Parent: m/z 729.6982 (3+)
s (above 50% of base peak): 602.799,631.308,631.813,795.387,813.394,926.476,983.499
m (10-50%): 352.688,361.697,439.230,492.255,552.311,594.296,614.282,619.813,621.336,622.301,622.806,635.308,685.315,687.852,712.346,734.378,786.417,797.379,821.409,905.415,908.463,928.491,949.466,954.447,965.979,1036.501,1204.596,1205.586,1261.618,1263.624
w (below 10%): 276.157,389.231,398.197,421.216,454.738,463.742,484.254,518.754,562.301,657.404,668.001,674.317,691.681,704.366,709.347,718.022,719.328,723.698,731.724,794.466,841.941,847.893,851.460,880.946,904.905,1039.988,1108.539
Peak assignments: 276.157 is y2 +T[Formyl]K, 635.308 is y5 +DML, 734.378 is y6 +V, 821.409 is y7 +S, 949.466 is y8 +Q, 1036.501 is y9 +S, 518.754 is y9(2+), 1204.596 is y11 +PA, 602.799 is y11(2+), 1261.618 is y12 +G, 631.308 is y12(2+), 687.852 is y13(2+) +L, 439.230 is b4, 552.311 is b5 +I, 712.346 is b6 +C[Carbamidomethyl], 813.394 is b7 +T, 926.476 is b8 +L, 463.742 is b8(2+), 983.499 is b9 +G, 492.255 is b9(2+), 619.813 is b12(2+) +PAS, 622.301 is y12-H2O(2+), 965.979 is y18-H2O(2+), 421.216 is b4-H2O, 795.387 is b7-H2O, 398.197 is b7-H2O(2+), 908.463 is b8-H2O, 454.738 is b8-H2O(2+), 723.698 is parent-H2O(3+), 622.806 is y12-H2O(2+)+i, 631.813 is y12(2+)+i
Putative peptide: HTSIIC[Carbamidomethyl]TLGPASQSVDMLT[Formyl]K [fairly high, 90%]
Mods: carbamidomethylation on C6 and formylation on T19 | Formula: C92H155N25O32S2 | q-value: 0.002 | Residues the ladder does not order: H1-I4, P10-A11, D16-L18, T19-K20

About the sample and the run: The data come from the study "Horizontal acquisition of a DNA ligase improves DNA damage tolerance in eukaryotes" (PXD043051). The material is from Adineta vaga. Recorded for this sample: material: whole animal soluble protein extract. Protease: trypsin. The instrument used was timsTOF Pro.